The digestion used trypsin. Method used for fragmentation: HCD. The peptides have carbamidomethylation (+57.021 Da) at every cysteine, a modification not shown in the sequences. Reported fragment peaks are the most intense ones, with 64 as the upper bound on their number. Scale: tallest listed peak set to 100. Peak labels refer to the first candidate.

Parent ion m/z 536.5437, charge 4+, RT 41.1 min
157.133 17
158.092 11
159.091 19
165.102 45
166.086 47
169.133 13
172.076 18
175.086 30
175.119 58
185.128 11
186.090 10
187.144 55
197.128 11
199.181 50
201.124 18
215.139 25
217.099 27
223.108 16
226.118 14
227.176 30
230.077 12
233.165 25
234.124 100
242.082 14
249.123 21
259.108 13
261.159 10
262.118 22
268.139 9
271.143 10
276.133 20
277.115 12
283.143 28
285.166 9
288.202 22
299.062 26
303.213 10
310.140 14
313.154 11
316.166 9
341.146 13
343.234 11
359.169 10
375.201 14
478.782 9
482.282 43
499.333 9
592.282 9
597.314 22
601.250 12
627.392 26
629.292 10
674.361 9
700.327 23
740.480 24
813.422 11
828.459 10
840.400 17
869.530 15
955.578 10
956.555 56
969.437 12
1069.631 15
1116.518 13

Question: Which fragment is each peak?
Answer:
234.124  a2
262.118  b2
343.234  y3
375.201  b3
478.782  y8(2+)
499.333  y4
601.250  b6-NH3
627.392  y5
740.480  y6
869.530  y7
956.555  y8
1069.631  y9

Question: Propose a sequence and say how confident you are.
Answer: NFLAGDKDNVISQ(deam)IQRPVK (98%)

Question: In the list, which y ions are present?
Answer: y3, y4, y5, y6, y7, y8 and y9.

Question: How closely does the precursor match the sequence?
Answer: A theoretical m/z of 536.5431 puts the error at +1.1 ppm.

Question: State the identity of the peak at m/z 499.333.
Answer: That peak, m/z 499.333, is y4: the last 4 residues (RPVK), charge 1+.

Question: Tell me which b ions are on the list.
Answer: b2 and b3.